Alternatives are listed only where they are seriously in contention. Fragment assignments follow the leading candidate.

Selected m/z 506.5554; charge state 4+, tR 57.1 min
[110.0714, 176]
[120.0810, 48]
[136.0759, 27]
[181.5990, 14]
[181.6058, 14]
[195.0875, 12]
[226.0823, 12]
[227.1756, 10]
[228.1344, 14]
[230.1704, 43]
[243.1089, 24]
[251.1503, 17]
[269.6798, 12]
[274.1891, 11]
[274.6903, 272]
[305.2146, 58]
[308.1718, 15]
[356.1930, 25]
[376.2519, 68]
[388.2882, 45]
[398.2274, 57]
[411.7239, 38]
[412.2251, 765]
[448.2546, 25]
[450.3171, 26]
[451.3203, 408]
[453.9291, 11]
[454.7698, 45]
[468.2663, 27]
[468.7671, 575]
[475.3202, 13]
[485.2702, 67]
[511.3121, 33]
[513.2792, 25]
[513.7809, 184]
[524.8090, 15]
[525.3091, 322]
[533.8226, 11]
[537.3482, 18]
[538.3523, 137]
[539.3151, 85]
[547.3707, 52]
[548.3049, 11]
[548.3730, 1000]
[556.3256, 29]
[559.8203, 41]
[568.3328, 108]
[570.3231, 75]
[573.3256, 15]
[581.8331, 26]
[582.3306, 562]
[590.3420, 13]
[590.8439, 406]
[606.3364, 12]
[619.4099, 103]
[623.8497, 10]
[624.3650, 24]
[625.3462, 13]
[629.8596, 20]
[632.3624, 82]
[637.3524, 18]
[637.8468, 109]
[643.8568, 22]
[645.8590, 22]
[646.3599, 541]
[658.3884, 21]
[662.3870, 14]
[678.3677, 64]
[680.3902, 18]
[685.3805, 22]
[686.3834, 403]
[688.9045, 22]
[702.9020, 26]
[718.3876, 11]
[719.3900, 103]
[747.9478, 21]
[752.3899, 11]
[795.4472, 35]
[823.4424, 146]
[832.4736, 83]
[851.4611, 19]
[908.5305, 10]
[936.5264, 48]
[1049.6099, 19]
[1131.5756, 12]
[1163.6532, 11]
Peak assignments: 451.32 = y1 +K[+304.2071], 548.37 = y2 +P, 274.69 = y2^2+, 619.41 = y3 +A, 376.25 = b1 +[+304.2071]-A, 539.32 = b2 +Y, 686.38 = b3 +F, 823.44 = b4 +H, 412.23 = b4^2+, 936.53 = b5 +L, 468.77 = b5^2+, 1049.61 = b6 +L, 525.31 = b6^2+, 1163.65 = b7 +N, 582.33 = b7^2+, 646.36 = b8^2+ +Q, 702.90 = b9^2+ +I, 573.33 = b7-18^2+, 637.35 = b8-18^2+, 637.85 = b8-17^2+, 658.39 = a3, 795.45 = a4, 908.53 = a5, 227.18 = int. LL, 228.13 = int. LN, 243.11 = int. NQ, 251.15 = int. HL, 356.19 = int. LNQ, 110.07 = immonium H, 120.08 = immonium F, 136.08 = immonium Y, 305.21 = whole tag
Best match: [+304.2071]-AYFHLLNQIAPK[+304.2071]
Match confidence: 99%
Competing matches: none
Modified residues: a TMTpro tag on the N-terminus and a TMTpro tag on K12 | Chemical formula: C84[13C]14H153N19[15N]4O22 | Mass error: +0.7 ppm | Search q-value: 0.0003 | Measured neutral mass: 2022.192 Da

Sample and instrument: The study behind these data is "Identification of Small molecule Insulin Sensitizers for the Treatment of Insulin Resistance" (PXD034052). The sample was prepared from Mus musculus. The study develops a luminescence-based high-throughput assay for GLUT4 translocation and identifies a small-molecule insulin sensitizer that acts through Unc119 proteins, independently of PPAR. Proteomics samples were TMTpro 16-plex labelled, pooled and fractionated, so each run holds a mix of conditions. Sample details: multiplex: pooled TMTpro-16plex channels of mixed experimental conditions. The proteins underwent trypsin digestion. Note that the data were acquired on Orbitrap Eclipse with HCD fragmentation.